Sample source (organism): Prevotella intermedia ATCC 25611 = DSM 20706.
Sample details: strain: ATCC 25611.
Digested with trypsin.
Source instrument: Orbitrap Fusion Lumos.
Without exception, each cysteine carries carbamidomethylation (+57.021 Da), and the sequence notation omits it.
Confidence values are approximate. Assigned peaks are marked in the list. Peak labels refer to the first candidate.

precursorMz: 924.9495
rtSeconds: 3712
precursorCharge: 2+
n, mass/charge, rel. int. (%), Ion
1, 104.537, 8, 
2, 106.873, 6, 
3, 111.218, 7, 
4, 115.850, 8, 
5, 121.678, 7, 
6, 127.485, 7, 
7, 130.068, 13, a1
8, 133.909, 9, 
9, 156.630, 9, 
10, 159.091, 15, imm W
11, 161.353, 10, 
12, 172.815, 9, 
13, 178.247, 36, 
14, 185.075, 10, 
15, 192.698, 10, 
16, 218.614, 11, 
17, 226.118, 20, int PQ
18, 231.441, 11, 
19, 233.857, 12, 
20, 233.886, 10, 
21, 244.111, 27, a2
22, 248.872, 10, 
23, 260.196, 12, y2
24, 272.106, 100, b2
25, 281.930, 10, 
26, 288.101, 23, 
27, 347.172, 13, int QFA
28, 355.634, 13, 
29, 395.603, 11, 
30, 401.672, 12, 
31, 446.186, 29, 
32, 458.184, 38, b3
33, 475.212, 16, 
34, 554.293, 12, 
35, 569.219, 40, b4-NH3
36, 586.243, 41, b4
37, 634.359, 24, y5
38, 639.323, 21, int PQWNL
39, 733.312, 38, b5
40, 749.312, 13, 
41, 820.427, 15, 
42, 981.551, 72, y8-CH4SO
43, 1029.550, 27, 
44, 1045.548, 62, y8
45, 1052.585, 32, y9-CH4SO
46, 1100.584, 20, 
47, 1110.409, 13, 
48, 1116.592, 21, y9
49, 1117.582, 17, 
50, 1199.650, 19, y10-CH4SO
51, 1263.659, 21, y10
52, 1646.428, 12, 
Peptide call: (+26)-MNWQFAPQWNLM(ox)LK
Est. probability: 0.90
Alternative assignments: none close
Theoretical neutral mass: 1847.8851 Da; Error: -0.4 ppm; Matched intensity: 59%; Bond coverage: 7 of 13; Observed mass: 1847.884 Da